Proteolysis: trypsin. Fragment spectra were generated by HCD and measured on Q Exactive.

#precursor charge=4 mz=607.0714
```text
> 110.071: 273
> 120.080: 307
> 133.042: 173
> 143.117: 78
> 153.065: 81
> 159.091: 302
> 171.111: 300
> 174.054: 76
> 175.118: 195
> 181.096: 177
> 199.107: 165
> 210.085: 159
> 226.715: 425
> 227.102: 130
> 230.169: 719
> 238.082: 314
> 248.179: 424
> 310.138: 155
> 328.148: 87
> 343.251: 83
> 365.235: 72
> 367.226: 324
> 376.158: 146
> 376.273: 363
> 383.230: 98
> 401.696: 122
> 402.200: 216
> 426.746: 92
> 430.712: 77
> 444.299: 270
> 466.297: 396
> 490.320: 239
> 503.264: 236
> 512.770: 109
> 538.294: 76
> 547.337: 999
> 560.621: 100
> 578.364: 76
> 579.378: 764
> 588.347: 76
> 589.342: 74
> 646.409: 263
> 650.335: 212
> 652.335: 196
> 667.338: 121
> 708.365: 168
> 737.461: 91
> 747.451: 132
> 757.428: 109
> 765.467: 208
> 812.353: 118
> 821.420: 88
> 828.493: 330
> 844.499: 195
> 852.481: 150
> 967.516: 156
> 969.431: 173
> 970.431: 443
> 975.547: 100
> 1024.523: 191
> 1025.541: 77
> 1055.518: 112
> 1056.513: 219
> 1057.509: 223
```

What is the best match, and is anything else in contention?
  (+229.16)-HVLWSN(+0.98)GPETETPTVGNK(+229.16): confident

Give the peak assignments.
110.07: immonium H
159.09: immonium W
171.11: internal TP-CO
181.10: internal TP-H2O
199.11: internal TP
227.10: internal PE
230.17: cleaved tag
310.14: internal PET-H2O
328.15: internal PET
365.24: y5-H2O(2+)
367.23: b1
376.27: y1
383.23: b4(2+)
426.75: b5(2+)
466.30: b2
490.32: y2
512.77: b7(2+)
547.34: y3
579.38: b3
646.41: y4
667.34: b10-H2O(2+)
737.46: a4
747.45: y5
765.47: b4
844.50: y6
852.48: b5
967.52: b6
1024.52: b7
1025.54: b7 isotope